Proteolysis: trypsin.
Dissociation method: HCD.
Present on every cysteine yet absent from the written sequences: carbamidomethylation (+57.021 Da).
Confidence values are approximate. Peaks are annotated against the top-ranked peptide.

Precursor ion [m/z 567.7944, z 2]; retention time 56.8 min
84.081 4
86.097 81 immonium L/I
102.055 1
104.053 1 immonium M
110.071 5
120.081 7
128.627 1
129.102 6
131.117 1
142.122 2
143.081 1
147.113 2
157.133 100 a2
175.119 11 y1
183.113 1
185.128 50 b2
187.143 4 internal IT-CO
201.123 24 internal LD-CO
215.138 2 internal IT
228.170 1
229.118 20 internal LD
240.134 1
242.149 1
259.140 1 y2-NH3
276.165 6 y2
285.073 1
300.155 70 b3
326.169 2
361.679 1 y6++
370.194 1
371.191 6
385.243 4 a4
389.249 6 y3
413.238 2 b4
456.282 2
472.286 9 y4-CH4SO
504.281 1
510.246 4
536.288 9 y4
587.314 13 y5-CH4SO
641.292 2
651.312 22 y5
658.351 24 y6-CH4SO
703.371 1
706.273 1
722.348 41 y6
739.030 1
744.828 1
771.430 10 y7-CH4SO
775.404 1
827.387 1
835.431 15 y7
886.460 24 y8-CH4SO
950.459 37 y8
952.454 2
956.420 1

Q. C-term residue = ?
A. Arginine [R].

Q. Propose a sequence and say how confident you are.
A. ALDLADM(ox)ITR
Posterior probability: 99%

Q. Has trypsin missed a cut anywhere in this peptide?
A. No missed cleavages.

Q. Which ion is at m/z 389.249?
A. The identity of the m/z 389.249 peak is y3: the last 3 residues (ITR), charge 1+.

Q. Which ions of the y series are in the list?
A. y1, y2, y3, y4, y5, y6, y7 and y8.

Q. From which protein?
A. DNA ligase 3 (LIG3, P49916), residues 639 to 648.